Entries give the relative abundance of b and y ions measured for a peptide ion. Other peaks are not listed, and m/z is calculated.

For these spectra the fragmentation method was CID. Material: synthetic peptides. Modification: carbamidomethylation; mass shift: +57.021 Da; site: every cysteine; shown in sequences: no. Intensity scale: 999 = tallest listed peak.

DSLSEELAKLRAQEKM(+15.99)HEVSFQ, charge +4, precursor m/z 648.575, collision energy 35
203.066 272 b2
294.145 600 y2
316.150 125 b3
341.164 19 y8+++
373.677 14 y6++
381.177 253 y3
384.178 9 y9+++
403.182 115 b4
438.574 14 b12+++
447.195 15 y7++
480.245 105 y4
481.260 36 b13+++
487.245 19 b9++
502.577 32 y12+++
511.242 110 y8++
524.274 10 b14+++
532.225 47 b5
540.272 32 y13+++
543.787 23 b10++
566.972 104 b15+++
575.763 105 y9++
582.970 96 y14+++
609.288 121 y5
615.984 242 b16+++
621.838 225 b11++
639.793 28 y10++
657.357 53 b12++
661.670 336 b17+++
675.311 13 y11++
704.685 616 b18+++
721.386 161 b13++
730.372 999 y18+++
746.347 378 y6
774.352 133 b7
785.907 829 b14++
826.088 372 y21+++
845.389 83 b8
849.955 118 b15++
873.951 76 y14++
893.382 328 y7
909.470 57 y15++
923.472 38 b16++
966.012 25 y16++
973.484 40 b9
992.002 108 b17++
1030.533 65 y17++
1056.523 145 b18++
1086.568 49 b10
1095.055 14 y18++
1106.057 32 b19++
1138.571 11 y19++
1149.573 23 b20++
1150.520 31 y9
1195.113 3 y20++
1223.108 2 b21++
1238.629 2 y21++
1242.669 1 b11
1278.578 1 y10
1349.615 3 y11

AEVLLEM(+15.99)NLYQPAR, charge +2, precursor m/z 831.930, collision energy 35
246.156 7 y2
300.155 34 b3
343.209 999 y3
413.239 40 b4
431.233 2 y7++
471.267 442 y4
526.324 42 b5
569.271 3 y9++
634.331 313 y5
655.366 55 b6
682.356 89 y11++
731.890 28 y12++
747.415 49 y6
796.411 29 y13++
802.401 81 b7
861.458 99 y7
916.444 34 b8
1008.493 101 y8
1029.529 245 b9
1137.536 166 y9
1192.592 344 b10
1250.620 82 y10
1320.650 861 b11
1363.704 13 y11
1417.703 8 b12
1462.772 2 y12
1488.740 87 b13

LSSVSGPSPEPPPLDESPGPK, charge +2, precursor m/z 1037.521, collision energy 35
288.155 1 b3
301.187 2 y3
387.224 1 b4
398.240 46 y4
474.256 5 b5
485.272 28 y5
518.769 12 y10++
531.277 7 b6
567.295 78 y11++
614.314 60 y6
628.330 3 b7
631.817 5 y12++
680.343 35 y13++
715.362 34 b8
723.859 16 y14++
729.341 30 y7
772.386 62 y15++
800.896 132 y16++
812.415 5 b9
842.425 10 y8
844.412 154 y17++
893.947 29 y18++
937.463 51 y19++
939.478 44 y9
941.457 291 b10
980.979 13 y20++
1038.510 1 b11
1133.584 999 y11
1135.563 26 b12
1262.626 20 y12
1345.700 16 b14
1359.679 406 y13
1446.711 25 y14
1460.727 59 b15
1543.764 124 y15
1589.769 25 b16
1600.785 82 y16
1676.801 52 b17
1687.817 57 y17
1773.854 2 b18
1786.886 1 y18
1830.876 7 b19
1873.918 1 y19
1927.928 3 b20